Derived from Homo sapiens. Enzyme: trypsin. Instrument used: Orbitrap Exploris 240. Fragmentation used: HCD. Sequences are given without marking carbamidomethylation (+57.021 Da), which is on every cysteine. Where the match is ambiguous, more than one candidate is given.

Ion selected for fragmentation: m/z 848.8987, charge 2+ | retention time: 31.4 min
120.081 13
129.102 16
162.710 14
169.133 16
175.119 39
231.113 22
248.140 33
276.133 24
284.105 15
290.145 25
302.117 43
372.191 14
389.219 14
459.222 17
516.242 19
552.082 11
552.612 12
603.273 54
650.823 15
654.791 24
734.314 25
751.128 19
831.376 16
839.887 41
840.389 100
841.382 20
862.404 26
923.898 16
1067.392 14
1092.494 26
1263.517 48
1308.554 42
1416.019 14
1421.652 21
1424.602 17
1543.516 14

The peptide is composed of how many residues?
Residues: 14.

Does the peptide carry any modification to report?
No.

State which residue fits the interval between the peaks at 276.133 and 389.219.
The step is 113.086; leucine or isoleucine (L/I) has residue mass 113.084 and matches it.

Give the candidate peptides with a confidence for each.
QFLSETEKMSPEDR
ID confidence: very strong, 99%
Other possibilities: none found

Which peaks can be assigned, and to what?
immonium F = 120.081, y1+ = 175.119, a2+ = 248.140, b2+ = 276.133, y2+ = 290.145, b3-NH3+ = 372.191, b3+ = 389.219, b4-NH3+ = 459.222, y4+ = 516.242, y5+ = 603.273, y11++ = 654.791, y6+ = 734.314, precursor-H2O++ = 839.887, precursor-NH3++ = 840.389, y7+ = 862.404, y9+ = 1092.494, y11+ = 1308.554, y12+ = 1421.652

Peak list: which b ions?
b2 and b3.

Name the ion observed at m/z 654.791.
Ion y11++ is the peak at m/z 654.791: the last 11 residues (SETEKMSPEDR), charge 2+.